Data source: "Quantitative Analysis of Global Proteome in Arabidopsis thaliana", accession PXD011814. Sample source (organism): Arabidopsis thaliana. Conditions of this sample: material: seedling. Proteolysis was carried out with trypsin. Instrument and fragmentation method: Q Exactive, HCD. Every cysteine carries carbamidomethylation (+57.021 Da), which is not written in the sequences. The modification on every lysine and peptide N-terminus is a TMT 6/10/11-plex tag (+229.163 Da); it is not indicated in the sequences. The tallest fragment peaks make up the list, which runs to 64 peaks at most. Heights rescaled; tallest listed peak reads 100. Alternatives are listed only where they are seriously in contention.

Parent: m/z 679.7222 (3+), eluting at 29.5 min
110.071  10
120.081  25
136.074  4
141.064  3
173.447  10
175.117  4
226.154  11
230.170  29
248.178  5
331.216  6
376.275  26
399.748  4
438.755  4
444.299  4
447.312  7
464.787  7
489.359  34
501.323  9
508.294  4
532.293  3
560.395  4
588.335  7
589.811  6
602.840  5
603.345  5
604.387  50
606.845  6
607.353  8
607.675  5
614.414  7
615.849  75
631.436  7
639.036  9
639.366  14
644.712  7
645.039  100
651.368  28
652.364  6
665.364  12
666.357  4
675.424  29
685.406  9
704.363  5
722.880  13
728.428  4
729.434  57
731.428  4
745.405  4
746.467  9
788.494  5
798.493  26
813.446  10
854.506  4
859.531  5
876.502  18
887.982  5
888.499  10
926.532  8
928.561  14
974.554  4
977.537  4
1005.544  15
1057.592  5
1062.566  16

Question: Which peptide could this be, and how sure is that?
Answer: WATPQLHDIDALAK (99%)

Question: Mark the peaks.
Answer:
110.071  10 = imm(H)
120.081  25 = unassigned
136.074  4 = unassigned
141.064  3 = unassigned
173.447  10 = unassigned
175.117  4 = unassigned
226.154  11 = unassigned
230.170  29 = intact tag
248.178  5 = unassigned
331.216  6 = unassigned
376.275  26 = y1
399.748  4 = unassigned
438.755  4 = unassigned
444.299  4 = unassigned
447.312  7 = y2
464.787  7 = unassigned
489.359  34 = unassigned
501.323  9 = unassigned
508.294  4 = unassigned
532.293  3 = b7++
560.395  4 = y3
588.335  7 = b3
589.811  6 = b8++
602.840  5 = unassigned
603.345  5 = unassigned
604.387  50 = unassigned
606.845  6 = unassigned
607.353  8 = unassigned
607.675  5 = unassigned
614.414  7 = y4-NH3
615.849  75 = unassigned
631.436  7 = y4
639.036  9 = unassigned
639.366  14 = unassigned
644.712  7 = unassigned
645.039  100 = unassigned
651.368  28 = unassigned
652.364  6 = unassigned
665.364  12 = unassigned
666.357  4 = unassigned
675.424  29 = unassigned
685.406  9 = unassigned
704.363  5 = unassigned
722.880  13 = unassigned
728.428  4 = unassigned
729.434  57 = y5-NH3
731.428  4 = unassigned
745.405  4 = unassigned
746.467  9 = y5
788.494  5 = unassigned
798.493  26 = unassigned
813.446  10 = b5
854.506  4 = unassigned
859.531  5 = y6
876.502  18 = unassigned
887.982  5 = unassigned
888.499  10 = unassigned
926.532  8 = b6
928.561  14 = unassigned
974.554  4 = y7
977.537  4 = unassigned
1005.544  15 = unassigned
1057.592  5 = unassigned
1062.566  16 = unassigned

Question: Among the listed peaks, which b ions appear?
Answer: b3, b5, b6, b7 and b8.

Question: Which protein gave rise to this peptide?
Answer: Protein STRUBBELIG-RECEPTOR FAMILY 6 (SRF6, Q9C8M9), residues 631 to 644; number of other genes with the same peptide: 4.

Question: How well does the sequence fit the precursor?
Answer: The m/z should be 679.7226 in theory, so the error is -0.6 ppm.

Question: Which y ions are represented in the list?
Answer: y1, y2, y3, y4, y5, y6 and y7.